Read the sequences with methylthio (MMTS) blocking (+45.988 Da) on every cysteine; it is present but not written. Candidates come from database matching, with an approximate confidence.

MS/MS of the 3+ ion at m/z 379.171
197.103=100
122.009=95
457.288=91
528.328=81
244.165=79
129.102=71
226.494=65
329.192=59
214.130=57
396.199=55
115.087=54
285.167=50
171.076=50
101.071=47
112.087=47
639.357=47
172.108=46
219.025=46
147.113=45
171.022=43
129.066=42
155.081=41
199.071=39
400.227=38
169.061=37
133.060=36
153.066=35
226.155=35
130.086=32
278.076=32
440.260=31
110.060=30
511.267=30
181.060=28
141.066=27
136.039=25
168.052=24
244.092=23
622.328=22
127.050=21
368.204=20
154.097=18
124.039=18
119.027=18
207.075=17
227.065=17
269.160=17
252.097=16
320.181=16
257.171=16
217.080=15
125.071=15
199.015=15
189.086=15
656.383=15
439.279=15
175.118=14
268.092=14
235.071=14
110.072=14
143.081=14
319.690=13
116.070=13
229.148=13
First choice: CNTDQAGRPK
Probability: 99%
Formula: C43H74N16O16S2
Intensity explained: 36%
Bonds covered: 5 of 9
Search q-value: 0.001
Taxon: Homo sapiens
Precursor neutral mass: 1134.491 Da
Assignments: [(122.009, "a1"), (457.288, "y4"), (528.328, "y5"), (244.165, "y2"), (129.102, "y1-18"), (285.167, "int(AGR)"), (101.071, "Q immonium"), (112.087, "R-17 immonium"), (639.357, "y6-17"), (147.113, "y1"), (226.155, "y2-18"), (130.086, "y1-17"), (440.260, "y4-17"), (320.181, "y6-17(2+)"), (656.383, "y6"), (439.279, "y4-18"), (229.148, "y4(2+)")]

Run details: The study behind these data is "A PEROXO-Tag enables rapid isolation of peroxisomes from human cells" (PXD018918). The origin of the sample is Homo sapiens. The sample: strain: HEK293T; material: whole-cell lysate; extract: none (whole-cell digest); pool: Control-PEROXO and HA-PEROXO cells combined, high pH fractionated. Enzymatic digestion was performed using trypsin. Instrument | Q Exactive HF-X.